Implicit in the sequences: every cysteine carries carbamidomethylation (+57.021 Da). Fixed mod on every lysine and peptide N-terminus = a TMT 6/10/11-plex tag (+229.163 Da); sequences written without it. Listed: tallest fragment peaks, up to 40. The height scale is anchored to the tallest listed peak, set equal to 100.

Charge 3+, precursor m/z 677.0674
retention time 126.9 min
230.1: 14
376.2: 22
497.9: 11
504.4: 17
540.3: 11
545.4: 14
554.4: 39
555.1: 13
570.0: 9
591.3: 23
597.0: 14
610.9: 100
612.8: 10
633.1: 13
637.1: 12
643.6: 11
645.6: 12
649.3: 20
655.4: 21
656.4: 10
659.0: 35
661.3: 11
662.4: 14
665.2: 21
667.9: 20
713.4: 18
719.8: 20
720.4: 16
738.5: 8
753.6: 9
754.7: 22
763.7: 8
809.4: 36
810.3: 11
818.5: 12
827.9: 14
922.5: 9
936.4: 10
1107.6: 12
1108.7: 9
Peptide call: REVVPPSIIMSSQK - almost certain
Modifications: only the fixed ones
Error: -0.2 ppm
Explained intensity: 62%
Backbone bonds with an ion: 7 of 13
Protein match: NADH dehydrogenase [ubiquinone] 1 alpha subcomplex subunit 7 (Ndufa7, Q9Z1P6)
Location: 61-74
Observed mass: 2028.180 Da
Stretches of unproven order: R1-V4, P5-S7, M10-S11
Explained peaks: y1 (376.2), y2 (504.4), y3 (591.3), y5 (809.4), y6 (922.5), y10^2 (659.0), b4 (713.4), b7^2 (497.9), b8 (1107.6), b8^2 (554.4), b9^2 (610.9), b11^2 (719.8), b12^2 (763.7), b13^2 (827.9), y4-17 (661.3), b8-18^2 (545.4), b13-18^2 (818.5), b10-17^2 or b10-18^2 (667.9), y5 isotope (810.3), b8 isotope (1108.7)

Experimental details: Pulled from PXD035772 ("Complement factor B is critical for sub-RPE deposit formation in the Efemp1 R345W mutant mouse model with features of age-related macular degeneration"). The sample originates from Mus musculus. Proteins were digested with trypsin. Instrument used: Orbitrap Fusion Lumos. Fragmentation used: CID. The fragment scans are low resolution (about ±0.5 m/z).